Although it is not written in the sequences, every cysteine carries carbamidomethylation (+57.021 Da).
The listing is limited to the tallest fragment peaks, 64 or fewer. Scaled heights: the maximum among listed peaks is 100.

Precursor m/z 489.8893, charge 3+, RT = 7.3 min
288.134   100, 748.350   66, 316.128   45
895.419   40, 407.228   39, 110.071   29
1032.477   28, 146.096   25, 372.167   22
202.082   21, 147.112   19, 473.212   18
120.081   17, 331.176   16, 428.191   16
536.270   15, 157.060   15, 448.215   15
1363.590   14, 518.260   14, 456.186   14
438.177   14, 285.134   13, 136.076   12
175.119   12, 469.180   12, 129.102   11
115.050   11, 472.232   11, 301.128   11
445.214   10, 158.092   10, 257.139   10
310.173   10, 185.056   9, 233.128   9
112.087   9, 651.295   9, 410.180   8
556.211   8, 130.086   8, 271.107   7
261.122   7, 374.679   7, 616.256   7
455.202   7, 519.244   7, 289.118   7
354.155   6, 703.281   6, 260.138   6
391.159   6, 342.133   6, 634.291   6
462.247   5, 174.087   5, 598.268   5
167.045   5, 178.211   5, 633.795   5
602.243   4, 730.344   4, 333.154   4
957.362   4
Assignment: SNAYHFPDEPYK (secure)
Molecular formula: C68H90N16O21 | Explained intensity: 55% | Bonds covered: 10 of 11 | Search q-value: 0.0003 | Observed mass: 1466.646 Da
Matched peaks:
imm. H	110.071
imm. F	120.081
y1-H2O+	129.102
y1-NH3+	130.086
imm. Y	136.076
y1+	147.112
a2+	174.087
b2-NH3+	185.056
b2+	202.082
internal-PY-CO	233.128
internal-HF-CO	257.139
internal-PY	261.122
internal-HF	285.134
internal-YH	301.128
y2+	310.173
internal-AYH	372.167
y6++	374.679
y3+	407.228
y7++	448.215
y4-H2O+	518.260
y4-NH3+	519.244
y4+	536.270
b5-NH3+	556.211
y9++	598.268
internal-PDEPY	602.243
y10++	633.795
y10++ isotope	634.291
y5+	651.295
b6-NH3+	703.281
y6-H2O+	730.344
y6+	748.350
y7+	895.419
y8+	1032.477
y11-NH3+	1363.590

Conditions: Digestion of the proteins employed trypsin. Acquired on Orbitrap Fusion Lumos.